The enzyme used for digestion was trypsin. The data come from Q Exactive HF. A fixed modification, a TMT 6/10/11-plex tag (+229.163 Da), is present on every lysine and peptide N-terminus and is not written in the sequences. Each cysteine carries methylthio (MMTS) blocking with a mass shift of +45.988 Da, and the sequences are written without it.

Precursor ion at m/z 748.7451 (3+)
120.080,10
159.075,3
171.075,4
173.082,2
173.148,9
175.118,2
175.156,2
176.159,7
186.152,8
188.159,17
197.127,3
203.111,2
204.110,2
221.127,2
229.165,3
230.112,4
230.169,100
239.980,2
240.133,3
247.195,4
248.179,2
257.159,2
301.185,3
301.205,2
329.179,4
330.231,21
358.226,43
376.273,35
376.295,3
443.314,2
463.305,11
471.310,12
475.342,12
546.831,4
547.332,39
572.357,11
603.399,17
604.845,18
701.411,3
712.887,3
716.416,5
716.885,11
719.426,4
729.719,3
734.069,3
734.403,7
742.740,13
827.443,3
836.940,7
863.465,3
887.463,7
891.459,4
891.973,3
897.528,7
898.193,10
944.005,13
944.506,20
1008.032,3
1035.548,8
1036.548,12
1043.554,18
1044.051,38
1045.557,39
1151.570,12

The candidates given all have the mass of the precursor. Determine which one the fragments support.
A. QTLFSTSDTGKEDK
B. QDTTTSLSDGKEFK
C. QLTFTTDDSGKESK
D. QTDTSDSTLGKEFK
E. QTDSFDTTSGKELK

QLTFTTDDSGKESK, listed as C. b and y ions that find a matching peak: 6 for A, 3 for B, 15 for C, 3 for D and 3 for E.

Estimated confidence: high
Annotation: imm F 120.080, intact tag 230.169, a1 330.231, b1 358.226, y1 376.273, a2 443.314, y2 463.305, b2 471.310, y6²⁺ 547.332, b3 572.357, y7²⁺ 604.845, b4-H2O 701.411, y9²⁺ 712.887, b4 719.426, p-H2O³⁺ 742.740, y11²⁺ 836.940, y12²⁺ 887.463, b12²⁺ 891.459, y13²⁺ 944.005, y13²⁺ 13C 944.506, b7 1036.548, b8 1151.570